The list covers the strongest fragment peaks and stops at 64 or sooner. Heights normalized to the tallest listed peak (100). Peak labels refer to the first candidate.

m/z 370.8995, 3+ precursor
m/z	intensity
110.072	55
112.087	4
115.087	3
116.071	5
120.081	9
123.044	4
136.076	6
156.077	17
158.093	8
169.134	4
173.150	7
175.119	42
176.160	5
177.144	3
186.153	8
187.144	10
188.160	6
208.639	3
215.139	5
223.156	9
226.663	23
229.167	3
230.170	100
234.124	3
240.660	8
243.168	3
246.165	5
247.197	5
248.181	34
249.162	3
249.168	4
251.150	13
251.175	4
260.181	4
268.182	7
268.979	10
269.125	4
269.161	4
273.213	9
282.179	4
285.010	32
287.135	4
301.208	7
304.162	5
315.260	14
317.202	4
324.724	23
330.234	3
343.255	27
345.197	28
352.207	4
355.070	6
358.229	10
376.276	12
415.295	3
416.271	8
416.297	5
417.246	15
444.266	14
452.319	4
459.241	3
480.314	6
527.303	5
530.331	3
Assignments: 175.119 y1 +R | 304.162 y2 +E | 417.246 y3 +I | 530.331 y4 +I | 343.255 b1 +(tmt)-L | 480.314 b2 +H | 240.660 b2++ | 158.093 y1-NH3 | 287.135 y2-NH3 | 282.179 b3-H2O++ | 315.260 a1 | 452.319 a2 | 110.072 immonium H | 112.087 immonium R-NH3 | 230.170 whole tag
Peptide call: (tmt)-LHTIIER [very strong, 98%]
Modifications: a TMT 6/10/11-plex tag on the N-terminus | Chemical formula: C47[13C]4H88N13[15N]O13 | Share of listed intensity explained: 42% | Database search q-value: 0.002 | Stretches of unproven order: none

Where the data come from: Sample species: Emiliania huxleyi. The protease used was trypsin. Instrument: Q Exactive HF; fragmentation: HCD.